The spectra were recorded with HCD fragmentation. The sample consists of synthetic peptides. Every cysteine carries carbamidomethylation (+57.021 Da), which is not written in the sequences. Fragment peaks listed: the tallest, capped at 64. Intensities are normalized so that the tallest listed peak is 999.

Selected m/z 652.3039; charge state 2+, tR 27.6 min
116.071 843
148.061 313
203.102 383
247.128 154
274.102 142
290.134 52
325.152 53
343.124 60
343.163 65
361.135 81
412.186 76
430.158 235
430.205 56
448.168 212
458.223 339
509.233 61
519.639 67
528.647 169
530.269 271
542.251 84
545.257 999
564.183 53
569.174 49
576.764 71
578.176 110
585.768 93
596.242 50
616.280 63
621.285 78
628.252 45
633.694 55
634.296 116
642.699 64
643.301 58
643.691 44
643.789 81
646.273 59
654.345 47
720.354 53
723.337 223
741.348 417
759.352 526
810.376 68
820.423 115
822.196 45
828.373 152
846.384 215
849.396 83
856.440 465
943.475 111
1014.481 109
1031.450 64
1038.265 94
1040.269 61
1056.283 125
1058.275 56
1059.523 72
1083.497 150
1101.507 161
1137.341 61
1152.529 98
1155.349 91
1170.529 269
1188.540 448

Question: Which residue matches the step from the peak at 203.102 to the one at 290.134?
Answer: Here the gap is 87.032, a match for serine (S) with its residue mass of 87.032.

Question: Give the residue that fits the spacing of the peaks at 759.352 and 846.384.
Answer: The step is 87.032; serine (S) has residue mass 87.032 and matches it.

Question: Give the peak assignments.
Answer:
  116.071 y1+ +P
  203.102 y2+ +S
  290.134 y3+ +S
  458.223 y5+ +PA
  545.257 y6+ +S
  856.440 y9+ +PTI
  943.475 y10+ +S
  274.102 b3+ +SDA
  361.135 b4+ +S
  448.168 b5+ +S
  646.273 b7+ +PT
  759.352 b8+ +I
  846.384 b9+ +S
  1014.481 b11+ +PA
  1101.507 b12+ +S
  1188.540 b13+ +S
  343.163 y4-H2O+
  343.124 b4-H2O+
  430.158 b5-H2O+
  628.252 b7-H2O+
  741.348 b8-H2O+
  828.373 b9-H2O+
  1083.497 b12-H2O+
  1170.529 b13-H2O+
  643.301 prec-H2O++
  643.789 prec-NH3++

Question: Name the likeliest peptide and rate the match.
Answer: SDASSPTISPASSP
Confidence: 99%

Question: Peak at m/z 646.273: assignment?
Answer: m/z 646.273, ion b7+, the first 7 residues (SDASSPT), charge 1+.

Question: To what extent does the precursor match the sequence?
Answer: Theoretical m/z 652.3042; mass error -0.5 ppm.